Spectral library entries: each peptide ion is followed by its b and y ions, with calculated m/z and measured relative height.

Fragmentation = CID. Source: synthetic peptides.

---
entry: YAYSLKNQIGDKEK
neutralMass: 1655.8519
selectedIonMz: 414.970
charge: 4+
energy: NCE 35
mz: [147.113, 235.108, 288.653, 345.195, 353.865, 391.559, 398.171, 404.250, 420.716, 466.246, 474.924, 484.745, 485.203, 498.603, 504.256, 519.277, 530.293, 576.299, 586.835, 630.351, 689.383, 711.883]
abundance: [2, 8, 2, 1, 2, 3, 1, 13, 6, 4, 100, 4, 4, 71, 3, 3, 9, 17, 8, 12, 1, 1]
ann: ["y1+", "b2+", "y5++", "y6++", "y9+++", "y10+++", "b3+", "y3+", "b7++", "y8++", "y12+++", "b8++", "b4+", "y13+++", "b13+++", "y4+", "y9++", "y5+", "y10++", "y11++", "y6+", "y12++"]

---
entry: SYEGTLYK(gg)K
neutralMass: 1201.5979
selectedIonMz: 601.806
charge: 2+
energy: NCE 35
mz: [251.103, 380.145, 383.727, 389.251, 412.237, 437.167, 476.759, 528.753, 538.214, 552.314, 558.290, 651.298, 665.398, 766.446, 814.362, 823.467, 952.510, 1056.500]
abundance: [33, 13, 2, 33, 1, 5, 24, 3, 9, 100, 17, 11, 47, 20, 5, 80, 58, 15]
ann: ["b2+", "b3+", "y5++", "y2+", "y6++", "b4+", "y7++", "b8++", "b5+", "y3+", "y8++", "b6+", "y4+", "y5+", "b7+", "y6+", "y7+", "b8+"]

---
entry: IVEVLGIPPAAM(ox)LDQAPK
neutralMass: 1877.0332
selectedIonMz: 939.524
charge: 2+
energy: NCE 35
mz: [441.271, 554.355, 611.376, 724.460, 833.448, 889.445, 1057.535, 1154.587, 1267.672, 1324.693, 1634.882]
abundance: [1, 2, 14, 33, 1, 1, 1, 100, 2, 6, 1]
ann: ["b4+", "b5+", "b6+", "b7+", "y16++", "y8+", "y10+", "y11+", "y12+", "y13+", "b16+"]

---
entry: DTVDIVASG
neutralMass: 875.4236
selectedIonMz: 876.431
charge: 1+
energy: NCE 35
mz: [316.150, 431.177, 544.261, 561.288, 643.330, 714.367, 761.404, 801.399]
abundance: [1, 4, 19, 2, 45, 58, 2, 100]
ann: ["b3+", "b4+", "b5+", "y6+", "b6+", "b7+", "y8+", "b8+"]

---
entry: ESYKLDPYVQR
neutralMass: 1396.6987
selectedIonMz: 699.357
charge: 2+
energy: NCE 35
mz: [303.178, 380.145, 402.246, 508.240, 509.788, 621.324, 662.362, 736.351, 777.389, 890.473, 1018.568]
abundance: [2, 1, 2, 3, 4, 7, 100, 27, 20, 14, 1]
ann: ["y2+", "b3+", "y3+", "b4+", "y8++", "b5+", "y5+", "b6+", "y6+", "y7+", "y8+"]

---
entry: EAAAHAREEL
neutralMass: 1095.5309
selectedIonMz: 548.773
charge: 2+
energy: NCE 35
mz: [201.087, 272.124, 343.161, 354.183, 377.696, 413.214, 418.704, 448.733, 480.220, 483.225, 484.251, 617.325, 707.358, 754.384, 825.421, 836.401, 896.458]
abundance: [3, 8, 5, 3, 43, 14, 5, 54, 16, 100, 46, 46, 5, 59, 19, 14, 11]
ann: ["b2+", "b3+", "b4+", "b7++", "y6++", "y7++", "b8++", "y8++", "b5+", "b9++", "y9++", "y5+", "b7+", "y6+", "y7+", "b8+", "y8+"]

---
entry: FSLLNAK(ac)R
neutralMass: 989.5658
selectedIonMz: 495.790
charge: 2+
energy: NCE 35
mz: [175.119, 235.108, 322.198, 345.224, 348.192, 378.740, 416.262, 422.256, 461.276, 530.305, 575.319, 643.389, 646.356, 756.473, 816.461, 843.505]
abundance: [7, 14, 1, 18, 18, 29, 26, 5, 20, 100, 6, 62, 3, 42, 6, 10]
ann: ["y1+", "b2+", "y5++", "y2+", "b3+", "y6++", "y3+", "y7++", "b4+", "y4+", "b5+", "y5+", "b6+", "y6+", "b7+", "y7+"]

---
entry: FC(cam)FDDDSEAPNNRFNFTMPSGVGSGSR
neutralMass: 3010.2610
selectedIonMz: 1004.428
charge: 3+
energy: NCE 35
mz: [308.106, 402.204, 455.175, 463.226, 467.724, 562.294, 570.202, 619.316, 685.229, 706.348, 722.338, 784.807, 800.256, 803.401, 857.410, 858.341, 887.288, 914.431, 915.363, 934.441, 962.958, 988.897, 998.476, 1016.330, 1035.489, 1039.421, 1062.998, 1087.367, 1104.941, 1106.514, 1164.027, 1182.557, 1184.420, 1221.541, 1225.494, 1275.028, 1279.054, 1296.600, 1298.463, 1303.539, 1347.055, 1352.588, 1375.566, 1412.506, 1432.604, 1443.669]
abundance: [3, 2, 1, 4, 1, 1, 3, 3, 3, 2, 1, 1, 8, 63, 5, 4, 2, 4, 5, 11, 100, 5, 2, 2, 13, 6, 5, 16, 24, 19, 16, 7, 2, 13, 1, 2, 22, 4, 1, 1, 1, 58, 1, 1, 1, 2]
ann: ["b2+", "y9++", "b3+", "y5+", "y10++", "y6+", "b4+", "y7+", "b5+", "y8+", "y14++", "b13++", "b6+", "y9+", "y16++", "b14++", "b7+", "y17++", "b15++", "y10+", "y18++", "b16++", "y19++", "b8+", "y11+", "b17++", "y20++", "b9+", "b18++", "y21++", "y22++", "y12+", "b10+", "y23++", "b21++", "b22++", "y24++", "y13+", "b11+", "b23++", "b24++", "y25++", "b25++", "b12+", "y26++", "y14+"]

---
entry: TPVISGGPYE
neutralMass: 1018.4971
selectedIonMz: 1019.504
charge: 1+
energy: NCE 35
mz: [298.176, 311.124, 408.177, 411.260, 465.198, 498.292, 522.219, 555.314, 609.251, 612.335, 709.388, 722.336, 821.404, 872.451, 918.457]
abundance: [3, 3, 24, 13, 18, 25, 15, 16, 100, 45, 5, 91, 19, 99, 13]
ann: ["b3+", "y2+", "y3+", "b4+", "y4+", "b5+", "y5+", "b6+", "y6+", "b7+", "b8+", "y7+", "y8+", "b9+", "y9+"]

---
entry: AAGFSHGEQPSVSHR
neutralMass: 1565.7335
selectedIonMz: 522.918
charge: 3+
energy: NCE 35
mz: [175.119, 200.103, 312.178, 341.685, 347.171, 379.167, 399.210, 405.714, 434.203, 443.196, 470.236, 491.723, 498.278, 535.239, 567.276, 571.262, 584.773, 585.310, 610.792, 628.284, 682.363, 684.326, 696.818, 712.837, 748.355, 757.326, 885.385]
abundance: [1, 1, 2, 43, 1, 2, 15, 2, 9, 16, 2, 5, 28, 5, 8, 2, 2, 11, 19, 1, 39, 5, 2, 100, 8, 8, 22]
ann: ["y1+", "b3+", "y2+", "y6++", "b4+", "b8++", "y3+", "y7++", "b5+", "b9++", "y8++", "b10++", "y4+", "b11++", "y10++", "b6+", "b12++", "y5+", "y11++", "b7+", "y6+", "y12++", "b14++", "y13++", "y14++", "b8+", "b9+"]

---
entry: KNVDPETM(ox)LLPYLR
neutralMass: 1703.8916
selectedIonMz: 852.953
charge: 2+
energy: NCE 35
mz: [342.214, 457.241, 548.319, 624.836, 661.403, 682.350, 683.336, 774.487, 784.384, 788.906, 921.523, 1022.570, 1044.503, 1157.587, 1248.666, 1363.693, 1462.761, 1530.787, 1576.804]
abundance: [4, 55, 52, 9, 9, 4, 7, 5, 4, 4, 4, 9, 4, 20, 100, 11, 5, 2, 4]
ann: ["b3+", "b4+", "y4+", "y10++", "y5+", "y11++", "b6+", "y6+", "b7+", "y13++", "y7+", "y8+", "b9+", "b10+", "y10+", "y11+", "y12+", "b13+", "y13+"]

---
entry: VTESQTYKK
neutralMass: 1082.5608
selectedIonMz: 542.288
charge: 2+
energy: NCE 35
mz: [201.123, 275.208, 330.166, 377.708, 417.198, 438.271, 442.230, 492.753, 646.304, 667.377, 754.409, 809.368, 883.452, 937.463, 984.500]
abundance: [13, 5, 2, 2, 2, 5, 25, 100, 2, 7, 41, 4, 56, 5, 10]
ann: ["b2+", "y2+", "b3+", "y6++", "b4+", "y3+", "y7++", "y8++", "b6+", "y5+", "y6+", "b7+", "y7+", "b8+", "y8+"]

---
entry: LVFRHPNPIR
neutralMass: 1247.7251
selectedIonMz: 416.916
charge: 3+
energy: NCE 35
mz: [175.119, 213.160, 288.203, 298.679, 327.198, 360.228, 367.209, 375.724, 385.256, 432.746, 445.259, 481.272, 499.299, 516.329, 518.794, 537.814, 568.328, 596.352, 653.388, 733.410]
abundance: [14, 10, 9, 83, 5, 8, 8, 4, 60, 19, 5, 3, 25, 6, 100, 4, 31, 7, 53, 2]
ann: ["y1+", "b2+", "y2+", "y5++", "b5++", "b3+", "y6++", "b6++", "y3+", "b7++", "y7++", "b8++", "y4+", "b4+", "y8++", "b9++", "y9++", "y5+", "b5+", "y6+"]

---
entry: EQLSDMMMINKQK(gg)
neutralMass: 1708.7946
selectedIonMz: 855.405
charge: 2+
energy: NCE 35
mz: [258.108, 261.156, 371.193, 389.214, 458.225, 517.309, 569.282, 573.251, 626.796, 631.352, 661.301, 670.312, 704.292, 725.330, 726.854, 744.436, 790.883, 835.332, 875.477, 966.373, 1006.517, 1079.457, 1137.558, 1193.500, 1252.585, 1321.595, 1339.617, 1449.653, 1452.701]
abundance: [6, 17, 18, 14, 1, 34, 2, 4, 4, 100, 3, 10, 12, 5, 30, 64, 10, 20, 54, 19, 37, 26, 32, 8, 15, 14, 19, 29, 11]
ann: ["b2+", "y1+", "b3+", "y2+", "b4+", "y3+", "y8++", "b5+", "y9++", "y4+", "b11++", "y10++", "b6+", "b12++", "y11++", "y5+", "y12++", "b7+", "y6+", "b8+", "y7+", "b9+", "y8+", "b10+", "y9+", "b11+", "y10+", "b12+", "y11+"]